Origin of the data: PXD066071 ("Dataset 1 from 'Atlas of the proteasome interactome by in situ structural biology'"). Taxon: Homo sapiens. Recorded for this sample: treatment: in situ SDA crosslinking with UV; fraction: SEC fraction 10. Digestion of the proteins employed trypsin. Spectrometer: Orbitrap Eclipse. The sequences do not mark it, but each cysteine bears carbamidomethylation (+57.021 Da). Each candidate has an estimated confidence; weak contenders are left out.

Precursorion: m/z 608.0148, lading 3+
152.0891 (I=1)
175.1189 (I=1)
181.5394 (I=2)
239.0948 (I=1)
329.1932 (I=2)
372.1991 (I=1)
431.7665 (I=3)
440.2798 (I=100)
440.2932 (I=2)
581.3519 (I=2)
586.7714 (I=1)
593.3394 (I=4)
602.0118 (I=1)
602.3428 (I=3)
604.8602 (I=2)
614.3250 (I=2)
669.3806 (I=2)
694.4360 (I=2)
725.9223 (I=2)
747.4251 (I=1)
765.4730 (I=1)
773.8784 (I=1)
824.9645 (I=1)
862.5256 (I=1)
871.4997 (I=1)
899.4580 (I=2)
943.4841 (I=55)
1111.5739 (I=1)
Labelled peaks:
175.12,y1
329.19,y3
372.20,b3
431.77,y8-NH3++
440.28,y8++
581.35,y5-NH3
602.01,precursor-H2O+++
602.34,precursor-NH3+++
604.86,y11++
614.33,b5
669.38,b12++
694.44,y6-NH3
725.92,y13++
747.43,b13++
765.47,y7-NH3
862.53,y8-NH3
943.48,b8
1111.57,b10
Suggested sequence: TNRIETLDPALIRPGR (0.90)
Calculated mass: 1821.0221 Da
Precursor mass error: +0.3 ppm
Protein: 26S proteasome regulatory subunit 4 (PSMC1, P62191)
Residues: 331-346
Species: Homo sapiens
Peptide ends: one end was not made by the enzyme
Order not fixed by the main ion series: T1-R3, I4-E5, T6-D8, P9-A10, P14-G15